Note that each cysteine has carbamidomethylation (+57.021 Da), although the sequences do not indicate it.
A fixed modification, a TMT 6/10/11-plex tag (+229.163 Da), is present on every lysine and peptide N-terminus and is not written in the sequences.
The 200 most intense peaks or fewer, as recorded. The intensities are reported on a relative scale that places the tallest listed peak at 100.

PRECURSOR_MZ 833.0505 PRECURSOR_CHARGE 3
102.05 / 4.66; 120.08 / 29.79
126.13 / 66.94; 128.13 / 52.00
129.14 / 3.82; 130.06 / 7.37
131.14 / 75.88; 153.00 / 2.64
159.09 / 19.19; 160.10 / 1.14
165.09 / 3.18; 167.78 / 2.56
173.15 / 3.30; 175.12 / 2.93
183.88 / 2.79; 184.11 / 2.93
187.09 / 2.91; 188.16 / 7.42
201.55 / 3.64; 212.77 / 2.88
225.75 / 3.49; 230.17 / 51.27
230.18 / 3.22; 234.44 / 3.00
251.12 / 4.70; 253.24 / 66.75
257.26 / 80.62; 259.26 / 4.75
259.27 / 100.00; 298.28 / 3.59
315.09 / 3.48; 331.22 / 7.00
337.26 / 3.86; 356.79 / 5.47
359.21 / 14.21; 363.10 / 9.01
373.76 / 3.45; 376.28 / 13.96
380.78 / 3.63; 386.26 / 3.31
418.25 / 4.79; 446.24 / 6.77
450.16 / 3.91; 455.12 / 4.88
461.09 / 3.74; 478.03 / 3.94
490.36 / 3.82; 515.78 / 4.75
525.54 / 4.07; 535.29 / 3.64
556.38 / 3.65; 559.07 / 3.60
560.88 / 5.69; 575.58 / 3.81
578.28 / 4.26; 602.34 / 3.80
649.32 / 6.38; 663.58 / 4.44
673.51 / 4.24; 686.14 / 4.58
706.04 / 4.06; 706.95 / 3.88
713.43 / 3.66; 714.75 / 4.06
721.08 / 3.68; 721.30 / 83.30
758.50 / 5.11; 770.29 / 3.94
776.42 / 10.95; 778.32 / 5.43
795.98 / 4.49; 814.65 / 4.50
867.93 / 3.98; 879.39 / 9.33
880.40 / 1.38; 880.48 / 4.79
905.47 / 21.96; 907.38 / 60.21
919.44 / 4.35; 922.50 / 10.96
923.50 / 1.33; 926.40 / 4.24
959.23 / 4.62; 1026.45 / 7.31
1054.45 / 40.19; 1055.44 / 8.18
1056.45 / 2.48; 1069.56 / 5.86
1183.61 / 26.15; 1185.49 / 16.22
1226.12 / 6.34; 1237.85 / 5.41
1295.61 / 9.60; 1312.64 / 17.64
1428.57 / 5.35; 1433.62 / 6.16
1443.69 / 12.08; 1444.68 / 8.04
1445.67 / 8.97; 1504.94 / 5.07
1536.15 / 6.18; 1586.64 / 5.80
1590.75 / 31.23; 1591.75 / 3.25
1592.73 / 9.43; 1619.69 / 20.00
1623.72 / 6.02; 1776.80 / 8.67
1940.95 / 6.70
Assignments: immonium E (102.05); immonium F (120.08); reporter (126.13); reporter (128.13); reporter (129.14); reporter (131.14); immonium W (159.09); immonium W isotope (160.10); tag ion (230.17); a(1) (331.22); b(1) (359.21); int. SCD (363.10); y(1) (376.28); a(2) (418.25); b(2) (446.24); y(6)(2+) (535.29); a(3) (578.28); b(4) (721.30); y(4)-17 (776.42); y(5)-17 (905.47); b(5) (907.38); y(5) (922.50); y(5) isotope (923.50); y(13)(2+) (1026.45); b(6) (1054.45); y(6) (1069.56); y(7) (1183.61); b(7) (1185.49); y(8)-17 (1295.61); y(8) (1312.64); b(9) (1428.57); y(9) (1443.69); y(9) isotope (1444.68); y(9) 2nd isotope (1445.67); y(10) (1590.75); y(10) isotope (1591.75)
Candidate: ESCDWFMENFETCRK
Posterior probability: 99%
Elemental formula: C102[13C]8H163N25[15N]2O33S3; Calculated mass: 2496.1278 Da; Precursor mass error: +0.8 ppm; Source protein: GDP-L-fucose synthase (MGAL_10B027456, A0A8B6CCQ1); Location: 304-318; Protein's organism: Mytilus galloprovincialis; Observed mass: 2496.130 Da; Stretches of unproven order: C3-D4, E11-R14

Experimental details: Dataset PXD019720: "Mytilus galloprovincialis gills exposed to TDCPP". Sampled organism(s): Mytilus galloprovincialis. Proteolysis: trypsin. The spectra were recorded on LTQ Orbitrap Elite.